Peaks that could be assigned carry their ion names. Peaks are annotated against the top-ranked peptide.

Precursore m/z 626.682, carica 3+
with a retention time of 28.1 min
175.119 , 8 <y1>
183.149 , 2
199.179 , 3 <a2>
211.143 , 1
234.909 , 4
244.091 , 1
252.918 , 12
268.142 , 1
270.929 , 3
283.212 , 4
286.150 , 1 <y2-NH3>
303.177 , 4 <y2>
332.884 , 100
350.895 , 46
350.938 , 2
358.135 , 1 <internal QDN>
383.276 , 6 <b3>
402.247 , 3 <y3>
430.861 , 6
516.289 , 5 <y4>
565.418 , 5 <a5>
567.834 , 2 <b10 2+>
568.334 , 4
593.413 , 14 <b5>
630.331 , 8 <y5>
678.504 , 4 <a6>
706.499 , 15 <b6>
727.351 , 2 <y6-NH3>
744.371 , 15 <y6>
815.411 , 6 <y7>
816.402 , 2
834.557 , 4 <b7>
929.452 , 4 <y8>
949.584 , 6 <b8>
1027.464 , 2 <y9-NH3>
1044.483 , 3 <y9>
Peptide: LLRPILQDNANNNVQR (prob. 99%)
Modified residues: none
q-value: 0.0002
Source protein: DNA polymerase epsilon catalytic subunit A (POL2, P21951)
Protein positions: 205-220
Taxon: Saccharomyces cerevisiae
Order taken from the database: L1-R3, P4-I5

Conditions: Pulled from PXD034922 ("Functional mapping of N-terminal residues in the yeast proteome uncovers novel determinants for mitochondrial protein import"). The sample under study is from Saccharomyces cerevisiae. IgG affinity purification of protein A-tagged NAT subunits with ribosomes; overnight trypsin digestion; nanoLC C18 50 cm column, 98 min gradient; Q Exactive Plus, positive mode, Top20 data-dependent HCD. Sample conditions: strain: BY4741; material: cells; genotype: ARD1-protein A tagged; treatment: bait Ard1p (NatA); extract: IgG affinity purification of translating ribosomes (sel-TRAP). Digestion enzyme: trypsin. MS2 fragmentation method: HCD.